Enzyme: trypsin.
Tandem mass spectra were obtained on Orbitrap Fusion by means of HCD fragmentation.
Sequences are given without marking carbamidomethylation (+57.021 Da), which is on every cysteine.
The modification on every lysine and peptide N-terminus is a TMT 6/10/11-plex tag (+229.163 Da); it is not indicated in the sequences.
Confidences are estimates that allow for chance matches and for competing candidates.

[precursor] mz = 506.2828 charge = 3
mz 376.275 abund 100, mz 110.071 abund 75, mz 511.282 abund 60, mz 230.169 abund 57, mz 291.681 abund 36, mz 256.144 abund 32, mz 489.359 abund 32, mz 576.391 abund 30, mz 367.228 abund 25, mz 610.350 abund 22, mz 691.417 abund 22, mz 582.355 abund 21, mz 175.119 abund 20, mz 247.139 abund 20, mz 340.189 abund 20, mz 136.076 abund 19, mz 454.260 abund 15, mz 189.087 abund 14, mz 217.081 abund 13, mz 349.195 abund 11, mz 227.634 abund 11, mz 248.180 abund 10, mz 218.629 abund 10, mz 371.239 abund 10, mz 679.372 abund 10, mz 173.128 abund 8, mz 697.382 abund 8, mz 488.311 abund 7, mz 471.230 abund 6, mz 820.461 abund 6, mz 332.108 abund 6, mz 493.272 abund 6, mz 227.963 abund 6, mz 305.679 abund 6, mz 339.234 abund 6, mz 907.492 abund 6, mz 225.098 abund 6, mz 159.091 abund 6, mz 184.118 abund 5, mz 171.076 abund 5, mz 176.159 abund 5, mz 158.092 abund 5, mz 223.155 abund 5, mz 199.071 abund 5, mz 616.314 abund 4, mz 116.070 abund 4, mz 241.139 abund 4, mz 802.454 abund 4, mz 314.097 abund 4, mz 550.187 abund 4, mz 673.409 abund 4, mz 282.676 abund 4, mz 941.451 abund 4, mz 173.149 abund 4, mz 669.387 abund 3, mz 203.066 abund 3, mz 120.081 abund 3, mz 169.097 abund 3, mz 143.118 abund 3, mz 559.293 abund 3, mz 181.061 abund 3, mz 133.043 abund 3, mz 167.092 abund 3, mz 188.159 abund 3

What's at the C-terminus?
Lysine [K].

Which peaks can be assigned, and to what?
376.28 y1 +K, 489.36 y2 +L, 576.39 y3 +S, 691.42 y4 +D, 820.46 y5 +E, 907.49 y6 +S, 367.23 b1 +H, 184.12 b1++, 454.26 b2 +S, 227.63 b2++, 511.28 b3 +G, 256.14 b3++, 610.35 b4 +V, 305.68 b4++, 697.38 b5 +S, 349.20 b5++, 941.45 b7 +ED, 471.23 b7++, 673.41 y4-H2O, 802.45 y5-H2O, 218.63 b2-H2O++, 493.27 b3-H2O, 247.14 b3-H2O++, 679.37 b5-H2O, 340.19 b5-H2O++, 339.23 a1, 582.36 a4, 669.39 a5, 189.09 int(SE-CO), 199.07 int(SE-H2O), 203.07 int(DS), 217.08 int(SE), 314.10 int(SED-H2O), 332.11 int(SED), 110.07 H immonium, 230.17 tag ion

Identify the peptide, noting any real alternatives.
HSGVSEDSLK
Match confidence: high, 99%
Lower-ranked matches: none found

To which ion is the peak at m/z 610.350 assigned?
The signal at m/z 610.350 corresponds to b4, namely the first 4 residues (HSGV), charge 1+.